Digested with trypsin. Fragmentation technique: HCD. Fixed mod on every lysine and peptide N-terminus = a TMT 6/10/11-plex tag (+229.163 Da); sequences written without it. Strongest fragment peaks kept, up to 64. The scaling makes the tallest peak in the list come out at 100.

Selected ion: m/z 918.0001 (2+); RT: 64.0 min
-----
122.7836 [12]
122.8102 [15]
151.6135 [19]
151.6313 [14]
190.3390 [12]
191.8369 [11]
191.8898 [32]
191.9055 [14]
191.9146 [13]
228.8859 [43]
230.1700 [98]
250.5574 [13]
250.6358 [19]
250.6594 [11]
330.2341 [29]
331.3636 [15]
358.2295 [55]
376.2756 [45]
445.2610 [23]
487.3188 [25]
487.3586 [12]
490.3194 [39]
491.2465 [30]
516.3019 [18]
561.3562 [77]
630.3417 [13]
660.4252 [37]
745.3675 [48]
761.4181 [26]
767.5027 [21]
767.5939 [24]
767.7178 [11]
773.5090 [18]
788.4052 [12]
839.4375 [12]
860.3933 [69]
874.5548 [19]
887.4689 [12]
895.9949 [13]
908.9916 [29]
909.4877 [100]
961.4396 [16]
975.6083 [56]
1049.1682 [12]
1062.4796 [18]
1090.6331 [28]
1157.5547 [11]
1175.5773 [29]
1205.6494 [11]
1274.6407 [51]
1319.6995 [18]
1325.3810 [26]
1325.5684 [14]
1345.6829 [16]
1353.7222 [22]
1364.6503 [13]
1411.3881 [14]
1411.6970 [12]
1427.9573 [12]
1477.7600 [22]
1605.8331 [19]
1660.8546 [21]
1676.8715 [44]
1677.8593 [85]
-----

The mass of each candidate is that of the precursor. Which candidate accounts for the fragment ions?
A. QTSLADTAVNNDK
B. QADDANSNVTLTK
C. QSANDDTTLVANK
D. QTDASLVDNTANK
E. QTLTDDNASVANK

Candidate C.

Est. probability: 0.99
Assignments:
376.2756  y1
490.3194  y2
561.3562  y3
660.4252  y4
773.5090  y5
874.5548  y6
975.6083  y7
1090.6331  y8
1205.6494  y9
1319.6995  y10
1477.7600  y12
358.2295  b1
445.2610  b2
516.3019  b3
630.3417  b4
745.3675  b5
860.3933  b6
961.4396  b7
1062.4796  b8
1175.5773  b9
1274.6407  b10
1345.6829  b11
1157.5547  b9-H2O
330.2341  a1
908.9916  parent-H2O^2
909.4877  parent-NH3^2
230.1700  tag ion